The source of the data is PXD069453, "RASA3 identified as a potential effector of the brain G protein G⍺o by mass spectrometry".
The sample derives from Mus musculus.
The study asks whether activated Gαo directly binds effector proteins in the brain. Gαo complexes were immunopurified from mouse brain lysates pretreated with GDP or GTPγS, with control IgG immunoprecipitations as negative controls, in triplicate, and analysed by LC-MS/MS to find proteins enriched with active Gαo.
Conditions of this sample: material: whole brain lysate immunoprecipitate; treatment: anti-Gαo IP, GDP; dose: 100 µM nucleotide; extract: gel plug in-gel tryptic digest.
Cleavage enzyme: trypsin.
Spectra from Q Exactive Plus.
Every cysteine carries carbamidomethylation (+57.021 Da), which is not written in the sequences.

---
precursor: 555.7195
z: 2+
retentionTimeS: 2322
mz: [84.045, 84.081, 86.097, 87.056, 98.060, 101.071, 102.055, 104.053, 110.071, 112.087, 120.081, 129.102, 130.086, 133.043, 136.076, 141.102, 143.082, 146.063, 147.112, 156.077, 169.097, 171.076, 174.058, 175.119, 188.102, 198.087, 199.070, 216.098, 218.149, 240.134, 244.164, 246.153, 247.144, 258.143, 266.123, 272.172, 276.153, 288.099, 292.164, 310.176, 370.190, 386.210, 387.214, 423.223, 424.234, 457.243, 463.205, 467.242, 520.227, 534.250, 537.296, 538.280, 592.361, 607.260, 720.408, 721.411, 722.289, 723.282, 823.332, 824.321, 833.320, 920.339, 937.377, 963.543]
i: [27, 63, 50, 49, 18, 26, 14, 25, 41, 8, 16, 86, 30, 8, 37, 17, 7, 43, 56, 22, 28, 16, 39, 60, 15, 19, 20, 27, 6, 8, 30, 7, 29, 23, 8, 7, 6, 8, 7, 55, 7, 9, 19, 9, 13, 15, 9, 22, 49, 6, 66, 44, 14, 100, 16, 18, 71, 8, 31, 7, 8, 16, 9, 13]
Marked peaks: {"175.119": "y1+ +R", "246.153": "y2+ +A", "463.205": "y4+ +GC", "520.227": "y5+ +G", "607.260": "y6+ +S", "722.289": "y7+ +D", "823.332": "y8+ +T", "937.377": "y9+ +N", "174.058": "b1+ +[Acetyl]-M", "288.099": "b2+ +N", "920.339": "y9-NH3+", "146.063": "a1+", "87.056": "Imm-N", "104.053": "Imm-M", "112.087": "Imm-R-NH3", "133.043": "Imm-C(cam)"}
First choice: [Acetyl]-MNTDSGGCAR
Probability correct: 0.99
Modified residues: acetylation on the N-terminus | Calculated monoisotopic mass: 1109.4230 Da | Precursor mass error: +1.3 ppm | Protein: Sorbin and SH3 domain-containing protein 2 (Sorbs2, Q3UTJ2) | Protein positions: 1-10 | Species: Mus musculus | Precursor neutral mass: 1109.424 Da | Residues whose order the peaks leave open: G7-C8